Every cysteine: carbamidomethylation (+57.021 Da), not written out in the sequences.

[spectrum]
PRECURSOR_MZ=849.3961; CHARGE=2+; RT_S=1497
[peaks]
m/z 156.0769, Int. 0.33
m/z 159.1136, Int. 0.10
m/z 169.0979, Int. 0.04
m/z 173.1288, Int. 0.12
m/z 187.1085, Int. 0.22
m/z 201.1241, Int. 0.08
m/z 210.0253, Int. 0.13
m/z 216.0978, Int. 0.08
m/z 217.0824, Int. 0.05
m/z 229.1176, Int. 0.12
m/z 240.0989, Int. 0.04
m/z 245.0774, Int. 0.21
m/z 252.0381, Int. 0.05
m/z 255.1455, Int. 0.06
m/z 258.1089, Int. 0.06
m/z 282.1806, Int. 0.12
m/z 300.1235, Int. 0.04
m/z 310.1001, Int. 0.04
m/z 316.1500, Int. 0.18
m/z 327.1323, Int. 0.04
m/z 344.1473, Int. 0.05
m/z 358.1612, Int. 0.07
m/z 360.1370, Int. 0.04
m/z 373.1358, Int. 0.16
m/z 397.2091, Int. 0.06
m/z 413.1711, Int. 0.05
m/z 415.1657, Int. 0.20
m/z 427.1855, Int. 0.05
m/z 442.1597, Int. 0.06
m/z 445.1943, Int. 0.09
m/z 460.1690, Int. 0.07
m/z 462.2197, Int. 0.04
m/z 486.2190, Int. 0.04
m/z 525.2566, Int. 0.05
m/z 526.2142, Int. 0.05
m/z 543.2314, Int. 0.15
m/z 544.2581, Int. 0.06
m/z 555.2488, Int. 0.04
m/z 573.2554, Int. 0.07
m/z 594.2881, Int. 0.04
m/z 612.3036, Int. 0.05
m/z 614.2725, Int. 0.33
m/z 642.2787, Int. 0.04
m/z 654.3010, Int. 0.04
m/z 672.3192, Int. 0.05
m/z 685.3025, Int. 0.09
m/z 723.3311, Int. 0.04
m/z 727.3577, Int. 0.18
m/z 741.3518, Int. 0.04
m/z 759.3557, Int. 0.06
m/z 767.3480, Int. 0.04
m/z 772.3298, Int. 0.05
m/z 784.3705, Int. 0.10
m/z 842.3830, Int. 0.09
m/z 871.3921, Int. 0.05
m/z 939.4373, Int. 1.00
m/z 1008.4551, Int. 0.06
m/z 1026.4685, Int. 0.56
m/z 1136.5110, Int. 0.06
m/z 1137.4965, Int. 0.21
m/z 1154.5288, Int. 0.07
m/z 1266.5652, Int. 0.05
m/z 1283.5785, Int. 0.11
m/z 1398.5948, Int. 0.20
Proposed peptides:
  VSIDEQSPDIAQCVH, near certain, 99%
Elemental formula: C70H112N20O27S; Theoretical neutral mass: 1696.7726 Da; Error: +2.9 ppm; Matched intensity: 80%; Backbone bonds with an ion: 12 of 14; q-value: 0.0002; Peptide ends: one end was not made by the enzyme
Peak assignments: 156.0769 = y1 | 159.1136 = a2 | 169.0979 = b2-H2O | 173.1288 = int(SI-CO) | 187.1085 = b2 | 201.1241 = int(SI) | 216.0978 = int(QS) | 217.0824 = int(DE-CO) | 229.1176 = int(ID) | 240.0989 = int(EQ-H2O) | 245.0774 = int(DE) | 255.1455 = y2 | 258.1089 = int(EQ) | 282.1806 = b3-H2O | 316.1500 = int(SID) | 358.1612 = int(IDE) | 360.1370 = int(AQC) | 373.1358 = int(DEQ) | 397.2091 = b4-H2O | 445.1943 = int(SIDE) | 460.1690 = int(DEQS) | 486.2190 = int(IDEQ) | 526.2142 = y4-NH3 | 543.2314 = y4 | 544.2581 = b5 | 614.2725 = y5 | 672.3192 = b6 | 685.3025 = int(PDIAQC) | 727.3577 = y6 | 759.3557 = b7 | 842.3830 = y7 | 939.4373 = y8 | 1008.4551 = y9-H2O | 1026.4685 = y9 | 1136.5110 = y10-H2O | 1137.4965 = y10-NH3 | 1154.5288 = y10 | 1283.5785 = y11 | 1398.5948 = y12

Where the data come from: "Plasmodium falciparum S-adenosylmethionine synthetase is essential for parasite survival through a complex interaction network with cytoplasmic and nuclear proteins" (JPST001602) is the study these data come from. Experimental condition: organism: Plasmodium falciparum; strain: NF54; extract: streptavidin pull-down of biotinylated proteins; method: nanoLC-MS/MS Orbitrap Exploris 480 DDA positive mode. Cleaved with trypsin. Fragmented by HCD.